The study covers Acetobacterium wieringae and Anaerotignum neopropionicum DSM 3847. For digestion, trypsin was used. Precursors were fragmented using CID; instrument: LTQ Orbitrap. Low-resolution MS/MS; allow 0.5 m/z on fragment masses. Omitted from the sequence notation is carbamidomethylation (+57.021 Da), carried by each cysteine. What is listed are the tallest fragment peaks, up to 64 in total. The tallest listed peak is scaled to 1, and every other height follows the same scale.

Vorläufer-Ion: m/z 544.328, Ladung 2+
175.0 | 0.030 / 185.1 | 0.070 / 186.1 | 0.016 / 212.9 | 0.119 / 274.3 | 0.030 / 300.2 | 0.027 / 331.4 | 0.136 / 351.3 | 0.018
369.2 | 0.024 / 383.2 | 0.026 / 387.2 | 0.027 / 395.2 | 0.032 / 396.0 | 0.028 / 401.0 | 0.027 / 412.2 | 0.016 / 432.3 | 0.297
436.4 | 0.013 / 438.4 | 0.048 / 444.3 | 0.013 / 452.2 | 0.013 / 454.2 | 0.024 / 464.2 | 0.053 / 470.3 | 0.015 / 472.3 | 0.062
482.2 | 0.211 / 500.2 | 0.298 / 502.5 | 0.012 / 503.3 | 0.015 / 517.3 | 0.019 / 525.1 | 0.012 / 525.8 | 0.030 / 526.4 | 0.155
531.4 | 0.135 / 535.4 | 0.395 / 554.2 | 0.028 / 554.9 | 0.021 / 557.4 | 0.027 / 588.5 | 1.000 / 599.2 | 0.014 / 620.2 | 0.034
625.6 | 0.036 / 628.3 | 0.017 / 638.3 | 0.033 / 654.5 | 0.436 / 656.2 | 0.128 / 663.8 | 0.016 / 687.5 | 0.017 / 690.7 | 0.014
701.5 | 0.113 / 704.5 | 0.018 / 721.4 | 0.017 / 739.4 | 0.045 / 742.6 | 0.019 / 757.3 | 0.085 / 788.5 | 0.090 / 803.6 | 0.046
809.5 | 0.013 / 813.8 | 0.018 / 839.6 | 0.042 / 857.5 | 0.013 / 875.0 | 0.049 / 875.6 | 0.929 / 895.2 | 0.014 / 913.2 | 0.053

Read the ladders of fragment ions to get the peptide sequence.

Taking the precursor at m/z 544.328 with its charge of 2+, we get a neutral mass of 1086.641 Da.

Reading the y ions from the C-terminus, with water plus a proton (19.018) as the start:
y1 175.0: +156.0 = R
y2 274.3: +99.3 = V
y3 331.4: +57.1 = G
y4 432.3: +100.9 = T
y5 531.4: +99.1 = V
y6 588.5: +57.1 = G
y7 701.5: +113.0 = L/I
y8 788.5: +87.0 = S
y9 875.6: +87.1 = S
Subtracting the last y ion from MH+: 212.0 = a gap consistent with D + P, or L/I + V

b ions: N-terminus first, starting mass one proton (1.007):
b2 212.9: +211.9 = a gap consistent with D + P, or L/I + V
b3 300.2: +87.3 = S
b4 387.2: +87.0 = S
b5 500.2: +113.0 = L/I
b6 557.4: +57.2 = G
b7 656.2: +98.8 = V
b8 757.3: +101.1 = T
From: last b ion; to: whole peptide (MH+ - H2O); difference: 312.3 = a gap consistent with R + R

Sequence with mass gaps: <211.9>SSLGVTGVR. I and L are not distinguished.

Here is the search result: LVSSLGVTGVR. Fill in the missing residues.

LV accounts for the 211.9 gap (calc. 212.152).
Calculated mass 1086.640 Da; observed 1086.641 Da.

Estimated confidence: very high, 99%
Annotation: 175.0 -> y1; 185.1 -> a2; 212.9 -> b2; 274.3 -> y2; 300.2 -> b3; 331.4 -> y3; 369.2 -> b4-18; 387.2 -> b4; 432.3 -> y4; 438.4 -> y9(2+); 482.2 -> b5-18; 500.2 -> b5; 531.4 -> y5; 535.4 -> prec-18(2+); 557.4 -> b6; 588.5 -> y6; 638.3 -> b7-18; 656.2 -> b7; 701.5 -> y7; 739.4 -> b8-18; 757.3 -> b8; 788.5 -> y8; 875.6 -> y9